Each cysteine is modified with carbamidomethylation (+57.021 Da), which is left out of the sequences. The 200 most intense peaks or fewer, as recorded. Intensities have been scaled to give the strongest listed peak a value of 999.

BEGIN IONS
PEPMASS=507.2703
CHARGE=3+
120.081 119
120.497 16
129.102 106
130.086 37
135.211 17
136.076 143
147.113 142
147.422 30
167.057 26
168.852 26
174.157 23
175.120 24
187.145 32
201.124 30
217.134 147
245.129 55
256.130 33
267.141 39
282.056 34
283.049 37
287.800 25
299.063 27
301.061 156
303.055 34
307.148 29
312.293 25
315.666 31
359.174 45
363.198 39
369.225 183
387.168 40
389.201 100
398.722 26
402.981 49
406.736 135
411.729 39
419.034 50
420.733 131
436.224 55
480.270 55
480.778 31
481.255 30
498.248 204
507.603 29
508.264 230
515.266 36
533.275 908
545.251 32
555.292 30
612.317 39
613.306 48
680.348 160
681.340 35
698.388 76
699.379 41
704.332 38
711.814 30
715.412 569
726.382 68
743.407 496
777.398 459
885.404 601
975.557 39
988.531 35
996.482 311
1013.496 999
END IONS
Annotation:
* 120.081 = imm F
* 129.102 = y1-H2O
* 130.086 = y1-NH3
* 147.113 = y1
* 256.130 = PTG internal
* 267.141 = y5++
* 307.148 = b5-NH3++
* 315.666 = b5++
* 363.198 = b6-H2O++
* 387.168 = PTGM internal
* 389.201 = y7++
* 411.729 = b7-H2O++
* 420.733 = b7++
* 436.224 = y4
* 515.266 = y5-H2O
* 533.275 = y5
* 612.317 = b5-H2O
* 680.348 = y6
* 715.412 = a6
* 726.382 = b6-NH3
* 743.407 = b6
* 777.398 = y7
Peptide candidates: {"KDRETLPFPTGMK": "confident"}
Modified residues: none
Elemental formula: C67H110N18O20S
Calculated monoisotopic mass: 1518.7864 Da
Matched intensity: 46%
Bond coverage: 6 of 12
Source protein: Uncharacterized protein LOC113494674 (LOC113494674, A0A7E5VKN5)
Taxon: Trichoplusia ni
Residues whose order the peaks leave open: K1-T5, T10-M12

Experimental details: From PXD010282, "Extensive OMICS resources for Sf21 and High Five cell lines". Organisms in this study: Spodoptera frugiperda and Trichoplusia ni. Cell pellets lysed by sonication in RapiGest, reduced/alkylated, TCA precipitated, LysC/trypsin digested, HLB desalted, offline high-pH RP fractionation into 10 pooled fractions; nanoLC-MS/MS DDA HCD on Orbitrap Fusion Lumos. Sample details: strain: High Five; material: cells; extract: tryptic peptides, high pH reversed-phase prefractionated; method: MaxQuant Andromeda peak list, HCD FTMS. Protein cleavage by trypsin. Where isotope peaks gave a fragment's charge, it was converted to its singly charged m/z.